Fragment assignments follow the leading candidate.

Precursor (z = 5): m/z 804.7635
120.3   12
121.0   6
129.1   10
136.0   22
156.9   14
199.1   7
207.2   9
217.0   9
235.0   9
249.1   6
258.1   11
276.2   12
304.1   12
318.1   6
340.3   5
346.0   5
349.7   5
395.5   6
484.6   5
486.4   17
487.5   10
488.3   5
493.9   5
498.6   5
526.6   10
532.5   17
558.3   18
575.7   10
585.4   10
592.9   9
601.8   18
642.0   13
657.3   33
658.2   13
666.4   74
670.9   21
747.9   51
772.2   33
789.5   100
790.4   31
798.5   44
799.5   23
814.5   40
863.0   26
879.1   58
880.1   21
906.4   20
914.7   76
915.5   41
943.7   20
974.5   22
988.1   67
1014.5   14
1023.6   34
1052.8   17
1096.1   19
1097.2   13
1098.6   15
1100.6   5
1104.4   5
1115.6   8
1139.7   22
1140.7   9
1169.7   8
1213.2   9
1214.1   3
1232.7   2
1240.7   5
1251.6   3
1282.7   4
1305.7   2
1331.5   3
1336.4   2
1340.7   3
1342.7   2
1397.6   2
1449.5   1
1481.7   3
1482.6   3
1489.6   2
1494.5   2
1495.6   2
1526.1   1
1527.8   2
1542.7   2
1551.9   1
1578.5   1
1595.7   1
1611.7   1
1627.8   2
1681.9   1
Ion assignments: 120.3 immonium F | 129.1 a1 or y1-H2O | 136.0 immonium Y | 258.1 b2 or y2-H2O | 276.2 y2 | 349.7 b6²⁺ | 486.4 y4 | 493.9 b9²⁺ | 558.3 b10²⁺ | 585.4 y10²⁺ | 601.8 b11²⁺ | 642.0 y11²⁺ | 666.4 b12²⁺ | 747.9 b13²⁺ | 798.5 b14²⁺ or b21³⁺ | 814.5 y14²⁺ | 879.1 y15²⁺ | 914.7 y16²⁺ | 988.1 y17²⁺ | 1014.5 b18-H2O²⁺ | 1023.6 b18²⁺ | 1052.8 y18²⁺ | 1096.1 y19²⁺ | 1098.6 y9 | 1115.6 b10 | 1139.7 y20²⁺ | 1169.7 y10 | 1213.2 y21²⁺ | 1282.7 y11 | 1331.5 b12 | 1397.6 y12 | 1494.5 b13 | 1595.7 b14 | 1627.8 y14
Plausible peptides: {"RTDSTHSSNESEYTFSSEFAETEDIAPRTEEPIEK": 0.98}
Elemental formula: C169H255N45O69; Calculated mass: 4018.7828 Da; Precursor error: -0.4 ppm; Explained intensity: 53%; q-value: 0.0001; From protein: Unconventional myosin-Va (Myo5a, Q99104); Observed mass: 4018.781 Da; Residues whose order the peaks leave open: R1-H6, S7-N9, T22-E23, P27-E31, P32-I33, E34-K35

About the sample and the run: Taxonomy: Mus musculus. The protease used was trypsin. The instrument was Orbitrap Fusion, and the fragmentation method was HCD. The fragment scans are low resolution (about ±0.5 m/z).